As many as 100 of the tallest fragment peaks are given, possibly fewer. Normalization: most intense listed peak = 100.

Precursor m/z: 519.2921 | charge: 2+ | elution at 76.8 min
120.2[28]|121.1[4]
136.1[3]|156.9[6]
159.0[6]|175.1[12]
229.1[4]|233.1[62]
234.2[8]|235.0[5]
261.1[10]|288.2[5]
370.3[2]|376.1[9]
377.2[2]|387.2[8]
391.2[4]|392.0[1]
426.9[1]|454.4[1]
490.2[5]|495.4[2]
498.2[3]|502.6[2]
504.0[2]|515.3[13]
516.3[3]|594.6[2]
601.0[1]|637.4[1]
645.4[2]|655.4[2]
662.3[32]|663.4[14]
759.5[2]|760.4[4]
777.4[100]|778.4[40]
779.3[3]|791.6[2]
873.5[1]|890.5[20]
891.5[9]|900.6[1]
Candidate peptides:
- FLDFQVLR, 99%
PTMs: none
Monoisotopic mass: 1036.5706 Da
Precursor mass error: -0.9 ppm
From protein: Melanoma-associated antigen E1 (Magee1, Q6PCZ4)
Species: Mus musculus
Measured neutral mass: 1036.570 Da
Order not shown by the fragments: none
Ion assignments:
175.1  y1
288.2  y2
387.2  y3
515.3  y4
662.3  y5
777.4  y6
890.5  y7
261.1  b2
376.1  b3
370.3  y3-NH3
498.2  y4-NH3
760.4  y6-NH3
233.1  a2
377.2  b3 isotope
516.3  y4 isotope
663.4  y5 isotope
778.4  y6 isotope
891.5  y7 isotope

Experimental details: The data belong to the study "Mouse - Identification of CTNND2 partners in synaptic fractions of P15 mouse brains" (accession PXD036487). Sampled organism(s): Mus musculus. Sample details: strain: Swiss; material: brain synaptic membrane fraction; time: postnatal day 15. Digestion: trypsin. Mass spectrometer Orbitrap Fusion, fragmentation HCD. Expect fragment mass errors of up to 0.5 m/z.